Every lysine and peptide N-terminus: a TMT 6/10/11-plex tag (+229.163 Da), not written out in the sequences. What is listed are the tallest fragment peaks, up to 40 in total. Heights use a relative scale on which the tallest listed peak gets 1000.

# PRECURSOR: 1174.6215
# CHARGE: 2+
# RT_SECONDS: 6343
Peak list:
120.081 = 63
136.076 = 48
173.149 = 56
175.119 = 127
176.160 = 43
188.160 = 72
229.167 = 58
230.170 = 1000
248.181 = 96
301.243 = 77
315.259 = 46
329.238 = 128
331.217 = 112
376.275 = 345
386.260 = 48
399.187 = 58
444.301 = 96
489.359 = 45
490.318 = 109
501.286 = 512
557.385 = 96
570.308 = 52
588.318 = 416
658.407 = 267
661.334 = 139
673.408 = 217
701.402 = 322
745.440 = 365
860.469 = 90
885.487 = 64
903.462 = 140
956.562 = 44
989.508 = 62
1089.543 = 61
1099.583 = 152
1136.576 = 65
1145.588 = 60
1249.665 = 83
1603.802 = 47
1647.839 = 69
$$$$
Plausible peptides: {"VGDSLPSVDLFEDSPANK": 0.99}
Formula: C98[13C]8H168N22[15N]2O35; Precursor mass error: -1.2 ppm; Explained intensity: 78%; Backbone bonds with an ion: 14 of 17; Organism: Drosophila melanogaster; Residues the ladder does not order: P6-S7, V8-D9, P15-A16
Peak assignments: immonium F at 120.081; cleaved tag at 230.170; a1 at 301.243; b1 at 329.238; y1 at 376.275; b2 at 386.260; internal PSVD at 399.187; y2 at 490.318; b3 at 501.286; b4-H2O at 570.308; b4 at 588.318; y4 at 658.407; a5 at 673.408; b5 at 701.402; y5 at 745.440; y6 at 860.469; b7 at 885.487; y7 at 989.508; b9 at 1099.583; y8 at 1136.576; y9 at 1249.665; b13 at 1603.802; y13 at 1647.839

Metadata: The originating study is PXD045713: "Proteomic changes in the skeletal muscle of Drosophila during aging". Species sampled: Drosophila melanogaster. Sample conditions: run type: fraction series; strain: w1118; material: thorax (skeletal muscle), male; mixed conditions: age 1 week and 8 weeks; fraction: 14. The protein sample was treated with trypsin for digestion. Fragmentation: HCD; instrument: Orbitrap Fusion.